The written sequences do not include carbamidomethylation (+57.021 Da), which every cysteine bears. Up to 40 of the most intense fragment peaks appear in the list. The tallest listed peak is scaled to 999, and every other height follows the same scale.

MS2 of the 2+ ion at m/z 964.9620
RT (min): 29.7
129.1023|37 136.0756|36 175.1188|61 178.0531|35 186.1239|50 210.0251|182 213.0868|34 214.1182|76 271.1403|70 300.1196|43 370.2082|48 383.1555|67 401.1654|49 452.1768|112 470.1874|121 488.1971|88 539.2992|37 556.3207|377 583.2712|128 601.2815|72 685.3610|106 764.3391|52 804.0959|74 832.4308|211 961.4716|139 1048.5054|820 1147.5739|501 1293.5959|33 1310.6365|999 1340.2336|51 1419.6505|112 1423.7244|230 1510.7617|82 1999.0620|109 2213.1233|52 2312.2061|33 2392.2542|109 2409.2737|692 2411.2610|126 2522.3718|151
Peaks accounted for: y(1) +R at 175.1188, y(5) at 556.3207, y(6) +E at 685.3610, y(7) +F at 832.4308, y(8) +E at 961.4716, y(9) +S at 1048.5054, y(10) +V at 1147.5739, y(11) +Y at 1310.6365, y(12) +I at 1423.7244, y(13) +S at 1510.7617, y(5)-NH3 at 539.2992, b(2)-H2O at 213.0868, b(3)-H2O at 300.1196, b(4)-H2O at 401.1654, b(5)-H2O at 488.1971, b(6)-H2O at 601.2815, b(7)-H2O at 764.3391, imm Y at 136.0756
First choice: ETSTSIYVSEFEPNGLR
Posterior probability: 99%
Modified residues: none; Formula: C84H129N21O31; Share of listed intensity explained: 61%; Backbone bonds with an ion: 10 of 16; Protein: Kazaltype serine protease inhibitor domain containing protein (ACA1_291590, L8HLQ2); Residues: 224-240; Taxon: Acanthamoeba castellanii; Termini: one end was not made by the enzyme

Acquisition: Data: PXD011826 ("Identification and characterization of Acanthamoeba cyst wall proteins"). Organism: Acanthamoeba castellanii str. Neff. Proteomic identification of cyst wall proteins of Acanthamoeba castellanii from purified mature cyst walls. Biological replicates were digested in solution or in gel with trypsin or chymotrypsin and analysed by LC-MS/MS to identify lectin families. Digestion: trypsin.